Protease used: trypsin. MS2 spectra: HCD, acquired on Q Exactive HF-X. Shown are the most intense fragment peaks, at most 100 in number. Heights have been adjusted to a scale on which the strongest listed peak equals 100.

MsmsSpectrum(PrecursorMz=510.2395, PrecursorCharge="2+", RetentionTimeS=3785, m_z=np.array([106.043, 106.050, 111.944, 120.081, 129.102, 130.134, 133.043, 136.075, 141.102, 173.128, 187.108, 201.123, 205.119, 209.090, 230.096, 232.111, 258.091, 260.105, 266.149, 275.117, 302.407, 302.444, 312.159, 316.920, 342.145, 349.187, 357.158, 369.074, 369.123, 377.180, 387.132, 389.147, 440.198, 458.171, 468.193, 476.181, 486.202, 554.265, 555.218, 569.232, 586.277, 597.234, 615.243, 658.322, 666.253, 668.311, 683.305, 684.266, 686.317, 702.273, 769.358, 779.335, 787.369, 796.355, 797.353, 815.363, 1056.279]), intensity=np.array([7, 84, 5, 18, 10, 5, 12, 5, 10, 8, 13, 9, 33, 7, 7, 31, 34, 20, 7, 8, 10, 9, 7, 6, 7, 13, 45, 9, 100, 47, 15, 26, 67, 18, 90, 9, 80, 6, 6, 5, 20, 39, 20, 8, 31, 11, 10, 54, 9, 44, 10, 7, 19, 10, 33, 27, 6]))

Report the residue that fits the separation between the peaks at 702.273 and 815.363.
Gap: 113.090 | Match: leucine or isoleucine (L/I) | Residue mass: 113.084

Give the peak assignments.
106.050  y1
133.043  imm C(cam)
173.128  int. SL-CO
187.108  y2-H2O
201.123  int. SL
205.119  y2
209.090  b2-H2O
230.096  int. PC(cam)-CO
232.111  int. C(cam)V-CO
258.091  int. PC(cam)
260.105  int. C(cam)V
357.158  int. PC(cam)V
369.123  b3-H2O
387.132  b3
389.147  int. C(cam)VE
468.193  b4-H2O
476.181  int. C(cam)VES
486.202  b4
597.234  b5-H2O
615.243  b5
684.266  b6-H2O
686.317  int. PC(cam)VESL
702.273  b6
787.369  a7
797.353  b7-H2O
815.363  b7

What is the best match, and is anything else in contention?
EPC(cam)VESLVS (99%)